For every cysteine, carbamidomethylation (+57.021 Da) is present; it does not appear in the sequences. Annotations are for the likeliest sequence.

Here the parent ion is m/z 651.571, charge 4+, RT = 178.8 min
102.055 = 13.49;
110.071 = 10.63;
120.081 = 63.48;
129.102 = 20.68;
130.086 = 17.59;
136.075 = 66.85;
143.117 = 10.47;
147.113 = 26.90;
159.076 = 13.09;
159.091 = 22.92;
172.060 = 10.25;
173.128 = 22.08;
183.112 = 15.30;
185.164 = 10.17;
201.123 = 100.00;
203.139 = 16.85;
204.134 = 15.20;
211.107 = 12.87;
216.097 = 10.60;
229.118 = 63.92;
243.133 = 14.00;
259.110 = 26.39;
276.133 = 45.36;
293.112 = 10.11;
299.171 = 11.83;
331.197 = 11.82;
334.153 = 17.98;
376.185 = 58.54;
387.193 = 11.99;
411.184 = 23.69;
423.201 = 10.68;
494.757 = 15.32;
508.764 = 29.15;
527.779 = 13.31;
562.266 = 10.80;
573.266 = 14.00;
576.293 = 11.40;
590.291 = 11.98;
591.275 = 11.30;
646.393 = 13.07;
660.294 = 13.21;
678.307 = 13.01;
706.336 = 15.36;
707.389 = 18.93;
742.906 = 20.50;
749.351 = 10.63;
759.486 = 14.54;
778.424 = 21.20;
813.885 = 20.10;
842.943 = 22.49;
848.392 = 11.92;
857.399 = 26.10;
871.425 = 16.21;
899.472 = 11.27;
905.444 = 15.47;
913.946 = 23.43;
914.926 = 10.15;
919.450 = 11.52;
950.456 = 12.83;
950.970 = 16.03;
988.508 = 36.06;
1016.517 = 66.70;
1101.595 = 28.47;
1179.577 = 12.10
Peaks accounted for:
147.11: y_1+ +K
749.35: y_6+
1016.52: y_9+ +PGI
508.76: y_9++
1179.58: y_10+ +Y
590.29: y_10++
706.34: y_12++ +TM
813.89: y_15++ +GGT
857.40: y_16++ +S
913.95: y_17++ +L
229.12: b_2+ +DL
678.31: b_6+
129.10: y_1-H2O+
130.09: y_1-NH3+
848.39: y_16-H2O++
211.11: b_2-H2O+
660.29: b_6-H2O+
201.12: a_2+
159.08: internal-GT
216.10: internal-NT
136.08: immonium Y
Sequence: DLYANTVLSGGTTMYPGIADRMQ(deam)K, 90%
Modifications: deamidation on Q23; Matched intensity: 42%; Cleavages seen: 10 of 23; Precursor neutral mass: 2602.255 Da; Order not fixed by the main ion series: D1-L2, Y3-T6, G10-T12, T13-M14, P16-I18, A19-Q23

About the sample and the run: Source organism: Homo sapiens. The sample: material: colorectal tissue, microdissected cells (FFPE); clinical group: normal mucosa. Proteolysis was carried out with trypsin. MS2 fragmentation method: HCD.